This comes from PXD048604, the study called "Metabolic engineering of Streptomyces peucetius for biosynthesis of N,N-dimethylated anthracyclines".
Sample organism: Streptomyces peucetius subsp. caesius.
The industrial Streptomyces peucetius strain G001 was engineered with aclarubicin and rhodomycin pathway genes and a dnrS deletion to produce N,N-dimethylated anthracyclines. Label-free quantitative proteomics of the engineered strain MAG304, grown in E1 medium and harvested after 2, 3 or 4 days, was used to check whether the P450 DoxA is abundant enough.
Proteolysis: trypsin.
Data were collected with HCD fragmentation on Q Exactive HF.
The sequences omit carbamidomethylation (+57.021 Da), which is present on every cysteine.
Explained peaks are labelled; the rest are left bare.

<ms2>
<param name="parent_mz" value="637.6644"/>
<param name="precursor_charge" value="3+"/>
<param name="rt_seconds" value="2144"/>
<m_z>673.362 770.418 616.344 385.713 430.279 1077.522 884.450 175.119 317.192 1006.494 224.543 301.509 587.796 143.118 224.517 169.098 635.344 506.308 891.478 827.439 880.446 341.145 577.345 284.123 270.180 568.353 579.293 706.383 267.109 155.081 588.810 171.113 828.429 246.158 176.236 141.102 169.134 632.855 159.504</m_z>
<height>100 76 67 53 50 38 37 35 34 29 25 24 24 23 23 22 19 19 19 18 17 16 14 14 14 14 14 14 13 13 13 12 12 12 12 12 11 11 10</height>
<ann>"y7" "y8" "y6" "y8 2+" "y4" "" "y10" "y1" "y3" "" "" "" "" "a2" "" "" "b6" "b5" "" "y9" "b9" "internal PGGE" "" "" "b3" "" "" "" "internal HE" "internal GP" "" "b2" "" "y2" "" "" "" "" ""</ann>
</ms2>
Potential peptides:
1. AVVVHESTGFGGPGGEIAAR	confident
Elemental formula: C83H131N25O27
Precursor mass error: +3.5 ppm
Intensity explained: 64%
Bonds covered: 14 of 19
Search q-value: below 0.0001
Protein: 3-methyl-2-oxobutanoate dehydrogenase (2-methylpropanoyl-transferring) (OGH68_18885, A0ABY6I8L4)
Protein positions: 263-282
Measured neutral mass: 1909.971 Da
Order not fixed by the main ion series: A1-V2, V4-H5, S7-G9, G15-E16